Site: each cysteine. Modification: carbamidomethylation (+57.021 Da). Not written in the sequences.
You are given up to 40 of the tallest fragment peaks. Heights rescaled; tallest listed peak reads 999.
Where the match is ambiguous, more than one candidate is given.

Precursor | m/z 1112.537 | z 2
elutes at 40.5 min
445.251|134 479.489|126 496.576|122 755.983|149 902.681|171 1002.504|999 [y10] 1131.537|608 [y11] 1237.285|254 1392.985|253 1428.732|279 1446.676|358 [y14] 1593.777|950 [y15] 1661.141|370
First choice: DAPSFLFESVEPGSQSSNIGR
ID confidence: 0.60
Runners-up: something unlisted, 0.40

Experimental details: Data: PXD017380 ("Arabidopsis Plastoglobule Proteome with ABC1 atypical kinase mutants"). The sample was sourced from Arabidopsis thaliana. The sample: strain: Col-0; time: 2.5 weeks growth; medium: soil, 16 hour photoperiod. The proteins had been digested by trypsin. Spectra from Q Exactive.